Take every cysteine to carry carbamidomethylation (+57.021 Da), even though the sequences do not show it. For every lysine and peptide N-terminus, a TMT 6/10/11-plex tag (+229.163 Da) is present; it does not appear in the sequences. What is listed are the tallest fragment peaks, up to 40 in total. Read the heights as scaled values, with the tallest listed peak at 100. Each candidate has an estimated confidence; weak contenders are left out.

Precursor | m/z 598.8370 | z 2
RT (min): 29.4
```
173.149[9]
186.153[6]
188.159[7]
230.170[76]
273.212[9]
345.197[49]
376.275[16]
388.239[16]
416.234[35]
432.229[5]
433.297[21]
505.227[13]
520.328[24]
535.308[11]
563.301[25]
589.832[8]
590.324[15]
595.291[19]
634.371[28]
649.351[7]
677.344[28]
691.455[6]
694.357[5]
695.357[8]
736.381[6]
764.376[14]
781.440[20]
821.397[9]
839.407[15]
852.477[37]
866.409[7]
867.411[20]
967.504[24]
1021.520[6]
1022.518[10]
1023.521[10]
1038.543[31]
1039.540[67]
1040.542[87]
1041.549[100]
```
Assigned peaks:
mz,ion
376.275,y1 +K
433.297,y2 +G
520.328,y3 +S
634.371,y4 +N
781.440,y5 +F
852.477,y6 +A
345.197,b1 +D
416.234,b2 +A
563.301,b3 +F
677.344,b4 +N
764.376,b5 +S
821.397,b6 +G
388.239,a2
535.308,a3
649.351,a4
736.381,a5
589.832,prec-18^2
590.324,prec-17^2
230.170,intact tag
Matches:
  DAFNSGK (firm)
Mods: only the fixed ones
Chemical formula: C47[13C]8H87N11[15N]2O16
Error: -0.7 ppm
Matched intensity: 49%
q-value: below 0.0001
Observed mass: 1195.659 Da
Order not fixed by the main ion series: none

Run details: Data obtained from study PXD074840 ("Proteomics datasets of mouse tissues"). Sample organism: Mus musculus. Experimental condition: strain: C57BL/6N; sex: male and female mixed in TMT set. For digestion, trypsin was used. Spectra from Orbitrap Exploris 240, fragmentation method HCD.